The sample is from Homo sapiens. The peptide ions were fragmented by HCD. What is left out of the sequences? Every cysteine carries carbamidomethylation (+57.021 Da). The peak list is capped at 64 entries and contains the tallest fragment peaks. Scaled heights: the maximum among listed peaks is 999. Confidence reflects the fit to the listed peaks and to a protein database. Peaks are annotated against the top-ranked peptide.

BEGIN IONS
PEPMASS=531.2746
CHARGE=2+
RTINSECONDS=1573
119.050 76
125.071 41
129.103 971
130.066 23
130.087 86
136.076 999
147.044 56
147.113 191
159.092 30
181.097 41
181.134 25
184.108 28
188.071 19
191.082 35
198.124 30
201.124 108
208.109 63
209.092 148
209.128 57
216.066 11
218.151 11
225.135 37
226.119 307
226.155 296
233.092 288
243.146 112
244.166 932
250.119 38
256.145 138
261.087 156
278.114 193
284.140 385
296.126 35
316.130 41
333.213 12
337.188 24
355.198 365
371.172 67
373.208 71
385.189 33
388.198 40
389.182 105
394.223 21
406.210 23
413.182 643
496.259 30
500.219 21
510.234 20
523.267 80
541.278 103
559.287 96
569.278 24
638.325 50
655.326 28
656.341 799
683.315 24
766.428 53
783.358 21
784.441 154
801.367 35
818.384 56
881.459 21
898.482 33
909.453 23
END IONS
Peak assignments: 129.10 [y1-H2O]; 130.09 [y1-NH3]; 136.08 [Imm-Y]; 147.11 [y1]; 159.09 [Imm-W]; 226.16 [y2-H2O]; 243.15 [int(NK)]; 244.17 [y2]; 250.12 [a2]; 256.15 [int(PW-CO)]; 261.09 [b2-NH3]; 278.11 [b2]; 284.14 [int(PW)]; 316.13 [int(WE)]; 355.20 [y3-H2O]; 373.21 [y3]; 388.20 [b3-H2O]; 389.18 [b3-NH3]; 406.21 [b3]; 413.18 [int(PWE)]; 510.23 [int(PWEP)]; 541.28 [y4-H2O]; 559.29 [y4]; 638.33 [y5-H2O]; 656.34 [y5]; 766.43 [y6-H2O]; 784.44 [y6]; 818.38 [b6]; 881.46 [y7-NH3]; 898.48 [y7]
Leading candidate: YNKPWEPK, 99%
Mods: none
Monoisotopic mass: 1060.5342 Da
Precursor error: +0.4 ppm
Intensity explained: 79%
Backbone bonds with an ion: 7 of 7
Measured neutral mass: 1060.535 Da